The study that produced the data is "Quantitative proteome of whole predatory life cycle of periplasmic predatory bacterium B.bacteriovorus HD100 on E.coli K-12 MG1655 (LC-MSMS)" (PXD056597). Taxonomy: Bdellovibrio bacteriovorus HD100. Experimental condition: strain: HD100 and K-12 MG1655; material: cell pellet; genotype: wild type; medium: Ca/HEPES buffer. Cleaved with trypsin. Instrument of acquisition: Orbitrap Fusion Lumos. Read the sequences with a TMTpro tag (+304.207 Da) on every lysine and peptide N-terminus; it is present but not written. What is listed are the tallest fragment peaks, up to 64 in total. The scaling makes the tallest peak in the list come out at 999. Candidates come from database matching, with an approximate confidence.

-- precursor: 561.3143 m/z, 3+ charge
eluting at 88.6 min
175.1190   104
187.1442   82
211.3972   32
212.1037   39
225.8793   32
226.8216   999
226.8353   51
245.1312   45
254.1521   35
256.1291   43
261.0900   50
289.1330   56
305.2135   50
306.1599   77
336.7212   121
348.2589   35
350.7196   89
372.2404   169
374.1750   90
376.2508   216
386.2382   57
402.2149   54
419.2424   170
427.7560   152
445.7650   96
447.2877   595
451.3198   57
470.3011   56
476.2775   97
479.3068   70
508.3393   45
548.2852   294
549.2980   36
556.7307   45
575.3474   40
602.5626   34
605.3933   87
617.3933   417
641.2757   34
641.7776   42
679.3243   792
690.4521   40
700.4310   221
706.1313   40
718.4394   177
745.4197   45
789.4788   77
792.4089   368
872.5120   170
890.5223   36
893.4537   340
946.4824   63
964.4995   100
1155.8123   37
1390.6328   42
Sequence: AALGTATLMELMR, confident, 99%
Mods: only the fixed ones; Formula: C66[13C]7H129N17[15N]2O21S2; Calculated mass: 1680.9227 Da; Share of listed intensity explained: 62%; Source protein: CDP-D-glucose-4,6-dehydratase (rfbG, Q6MMG6); Position in protein: 105-117; Species: Bdellovibrio bacteriovorus; Measured neutral mass: 1680.921 Da; Order taken from the database: L3-G4
Marked peaks:
- y1, 175.1190
- y2, 306.1599
- y3, 419.2424
- y4, 548.2852
- y5, 679.3243
- y6, 792.4089
- y7, 893.4537
- y8, 964.4995
- b1, 376.2508
- b2, 447.2877
- b4, 617.3933
- b5, 718.4394
- b6, 789.4788
- b7, 890.5223
- y2-NH3, 289.1330
- y3-NH3, 402.2149
- y8-H2O, 946.4824
- b5-H2O, 700.4310
- b7-H2O, 872.5120
- a1, 348.2589
- int. LM, 245.1312
- int. ME, 261.0900
- int. LME, 374.1750
- cleaved tag, 305.2135